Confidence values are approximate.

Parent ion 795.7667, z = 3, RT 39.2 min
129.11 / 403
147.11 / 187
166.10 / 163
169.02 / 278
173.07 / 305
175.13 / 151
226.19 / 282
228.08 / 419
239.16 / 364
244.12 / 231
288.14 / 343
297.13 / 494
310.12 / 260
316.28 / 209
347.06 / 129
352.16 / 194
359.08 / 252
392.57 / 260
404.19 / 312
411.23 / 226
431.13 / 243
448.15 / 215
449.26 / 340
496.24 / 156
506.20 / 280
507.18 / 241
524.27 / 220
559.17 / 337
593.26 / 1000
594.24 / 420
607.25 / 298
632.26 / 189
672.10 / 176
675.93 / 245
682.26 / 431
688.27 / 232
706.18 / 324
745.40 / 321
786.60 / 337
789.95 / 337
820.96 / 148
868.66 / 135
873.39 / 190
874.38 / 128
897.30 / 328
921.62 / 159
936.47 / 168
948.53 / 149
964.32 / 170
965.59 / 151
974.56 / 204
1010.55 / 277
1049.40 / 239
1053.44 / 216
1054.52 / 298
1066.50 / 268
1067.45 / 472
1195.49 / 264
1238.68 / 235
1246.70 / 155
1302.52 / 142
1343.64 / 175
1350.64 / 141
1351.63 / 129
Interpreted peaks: {"228.08": "a2", "239.16": "b2-NH3", "449.26": "b7++", "789.95": "parent-H2O+++", "897.30": "b7", "706.18": "b12++", "745.40": "y6", "404.19": "y3", "1010.55": "b8", "392.57": "b6++", "688.27": "y12++", "974.56": "y8", "873.39": "y7", "632.26": "y5", "147.11": "y1", "1246.70": "y11", "820.96": "b14++", "874.38": "y7 M+1"}
Hits:
1. VRHYVELLEGTNTQLLDTRK - secure, 99%
Modifications: none; Elemental formula: C104H173N31O33; Calculated mass: 2384.2812 Da; Error: -1.2 ppm; Bonds covered: 10 of 19; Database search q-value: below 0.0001; Neutral mass: 2384.278 Da; Stretches of unproven order: V1-E6, G10-N12, L16-D17, T18-R19

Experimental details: Enzymatic digestion was performed using trypsin. Acquisition: HCD on Orbitrap Fusion. MS2 resolution: low (0.5 m/z tolerance).